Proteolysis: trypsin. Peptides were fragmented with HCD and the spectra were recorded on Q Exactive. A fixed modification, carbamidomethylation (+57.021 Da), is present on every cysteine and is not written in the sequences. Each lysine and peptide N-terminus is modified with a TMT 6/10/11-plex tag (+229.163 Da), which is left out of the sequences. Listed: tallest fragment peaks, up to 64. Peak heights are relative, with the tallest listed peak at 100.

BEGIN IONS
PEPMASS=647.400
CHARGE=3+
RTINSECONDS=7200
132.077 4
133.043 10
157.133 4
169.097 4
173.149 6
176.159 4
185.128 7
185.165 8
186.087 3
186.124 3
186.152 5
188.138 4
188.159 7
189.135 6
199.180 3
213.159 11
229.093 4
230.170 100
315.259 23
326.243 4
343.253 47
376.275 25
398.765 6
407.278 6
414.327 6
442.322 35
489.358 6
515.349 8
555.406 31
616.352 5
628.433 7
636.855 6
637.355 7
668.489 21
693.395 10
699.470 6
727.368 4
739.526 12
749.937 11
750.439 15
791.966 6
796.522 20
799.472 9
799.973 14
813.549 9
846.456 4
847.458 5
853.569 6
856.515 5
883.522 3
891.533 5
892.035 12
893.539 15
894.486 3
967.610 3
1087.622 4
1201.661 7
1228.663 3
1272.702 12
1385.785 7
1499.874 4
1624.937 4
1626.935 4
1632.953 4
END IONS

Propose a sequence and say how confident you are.
LVILANNCPALRK
Confidence: 99%
Competing matches: none close

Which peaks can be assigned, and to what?
  133.043 imm C(cam)
  157.133 int(LA-CO)
  169.097 int(PA)
  185.128 int(LA)
  185.165 int(VI-CO)
  186.087 int(AN)
  213.159 int(VI)
  229.093 int(NN)
  230.170 cleaved tag
  315.259 a1
  326.243 int(VIL)
  343.253 b1
  376.275 y1
  398.765 y5-NH3++
  407.278 y5++
  414.327 a2
  442.322 b2
  515.349 y2-NH3
  555.406 b3
  628.433 y3-NH3
  636.855 y9++
  637.355 y9++ iso1
  668.489 b4
  693.395 y10++
  699.470 y4-NH3
  739.526 b5
  749.937 y11++
  750.439 y11++ iso1
  796.522 y5-NH3
  799.472 y12++
  799.973 y12++ iso1
  813.549 y5
  853.569 b6
  967.610 b7
  1087.622 y7
  1201.661 y8
  1272.702 y9
  1385.785 y10

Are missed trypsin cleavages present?
Cleavage was missed after R12, for a total of 1.